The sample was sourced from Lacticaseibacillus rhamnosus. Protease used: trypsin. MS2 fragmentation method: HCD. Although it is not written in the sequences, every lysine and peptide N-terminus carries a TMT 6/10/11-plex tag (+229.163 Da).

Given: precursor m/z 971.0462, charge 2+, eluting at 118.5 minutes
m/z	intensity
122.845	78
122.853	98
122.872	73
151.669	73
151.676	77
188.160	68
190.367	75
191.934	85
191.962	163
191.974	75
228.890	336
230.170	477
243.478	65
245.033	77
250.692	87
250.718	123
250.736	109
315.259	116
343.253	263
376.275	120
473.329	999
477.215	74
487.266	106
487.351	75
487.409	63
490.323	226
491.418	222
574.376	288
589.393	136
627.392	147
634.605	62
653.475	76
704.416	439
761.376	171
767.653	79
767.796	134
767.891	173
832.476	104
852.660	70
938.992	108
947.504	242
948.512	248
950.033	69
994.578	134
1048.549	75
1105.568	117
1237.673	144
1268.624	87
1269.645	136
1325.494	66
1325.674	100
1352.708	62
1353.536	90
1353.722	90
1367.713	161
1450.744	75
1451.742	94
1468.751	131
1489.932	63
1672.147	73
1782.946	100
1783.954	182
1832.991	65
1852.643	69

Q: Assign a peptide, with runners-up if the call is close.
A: LFVDQDTGYVTPK
Conf.: 0.99

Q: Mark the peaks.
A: 230.170 (intact tag), 315.259 (a1+), 343.253 (b1+), 376.275 (y1+), 473.329 (y2+), 490.323 (b2+), 574.376 (y3+), 589.393 (b3+), 704.416 (b4+), 832.476 (b5+), 947.504 (b6+), 948.512 (b6+ 13C), 994.578 (y7+), 1048.549 (b7+), 1105.568 (b8+), 1237.673 (y9+), 1268.624 (b9+), 1367.713 (b10+), 1450.744 (b11-H2O+), 1451.742 (y11+), 1468.751 (b11+)